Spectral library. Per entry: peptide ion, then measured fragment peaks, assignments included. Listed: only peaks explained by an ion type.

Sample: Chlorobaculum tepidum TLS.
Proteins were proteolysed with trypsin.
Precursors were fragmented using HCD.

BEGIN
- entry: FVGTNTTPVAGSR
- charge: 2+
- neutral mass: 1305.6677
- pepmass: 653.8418
ProductMz	Relative intensity	Ion
216.098	0.06	int(TN)
219.149	0.72	a2
247.144	0.21	b2
293.669	0.04	y6^2
304.166	0.07	b3
319.172	0.06	y3
373.184	0.03	y4-NH3
390.210	0.09	y4
442.732	0.02	y9-H2O^2
489.278	0.03	y5
521.766	0.04	y11-H2O^2
569.305	0.04	y6-NH3
586.331	0.82	y6
687.378	0.29	y7
770.414	0.03	y8-H2O
788.425	0.31	y8
884.458	0.03	y9-H2O
885.444	0.04	y9-NH3
902.468	0.32	y9
1003.516	0.12	y10
1042.525	0.11	y11-H2O
1043.514	0.10	y11-NH3
1045.525	0.03	b11
1060.536	1.00	y11
END
Probability correct: 99%